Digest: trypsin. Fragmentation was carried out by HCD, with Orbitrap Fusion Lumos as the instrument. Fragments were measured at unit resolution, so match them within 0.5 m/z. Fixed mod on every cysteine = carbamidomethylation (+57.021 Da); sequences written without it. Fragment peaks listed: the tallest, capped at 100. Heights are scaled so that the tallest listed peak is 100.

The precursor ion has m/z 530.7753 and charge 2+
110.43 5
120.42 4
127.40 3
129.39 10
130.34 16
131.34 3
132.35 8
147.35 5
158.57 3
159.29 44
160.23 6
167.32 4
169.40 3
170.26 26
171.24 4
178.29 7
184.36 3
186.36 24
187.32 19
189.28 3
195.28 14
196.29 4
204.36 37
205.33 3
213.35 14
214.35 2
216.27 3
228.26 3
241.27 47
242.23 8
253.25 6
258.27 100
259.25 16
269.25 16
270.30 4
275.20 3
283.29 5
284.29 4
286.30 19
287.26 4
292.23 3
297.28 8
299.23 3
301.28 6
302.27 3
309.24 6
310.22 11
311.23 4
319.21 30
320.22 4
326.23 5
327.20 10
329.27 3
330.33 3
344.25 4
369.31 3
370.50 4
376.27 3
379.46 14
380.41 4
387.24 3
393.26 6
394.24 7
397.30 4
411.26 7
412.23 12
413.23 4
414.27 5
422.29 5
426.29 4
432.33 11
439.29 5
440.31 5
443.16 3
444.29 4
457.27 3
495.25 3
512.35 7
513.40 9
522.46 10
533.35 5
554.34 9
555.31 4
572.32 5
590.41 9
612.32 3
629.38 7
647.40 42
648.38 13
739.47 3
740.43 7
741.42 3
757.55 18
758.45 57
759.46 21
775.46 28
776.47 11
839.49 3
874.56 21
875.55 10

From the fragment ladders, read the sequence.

Precursor at m/z 530.7753 and 2+, hence neutral mass 1059.536 Da.

y ladder, read from the C-terminal end, beginning with water plus a proton (19.018):
y2 204.36: +185.34 = a gap consistent with A + N, or G + K/Q
y3 319.21: +114.85 = D
y4 432.33: +113.12 = L/I
y5 533.35: +101.02 = T
y6 590.41: +57.06 = G
y7 647.40: +56.99 = G
y8 775.46: +128.06 = K/Q
y9 874.56: +99.10 = V
Subtracting the last y ion from MH+: 185.98 = W

Together the steps give WV(K/Q)GGTLD[gap 185.34], with each open stretch written as its mass. L is written for L/I.

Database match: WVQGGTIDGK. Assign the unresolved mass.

GK accounts for the 185.34 gap (calc. 185.116).
Peptide mass: 1059.535 Da (calculated).

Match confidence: very strong
Assigned peaks:
204.36: y2
319.21: y3
432.33: y4
533.35: y5
590.41: y6
647.40: y7
775.46: y8
874.56: y9
286.30: b2
758.45: y8-NH3
379.46: y8-H2O++
269.25: b2-NH3
397.30: b3-NH3
612.32: b6-NH3
839.49: b8-H2O
258.27: a2
648.38: y7 iso1
759.46: y8-NH3 iso1
776.47: y8 iso1
875.55: y9 iso1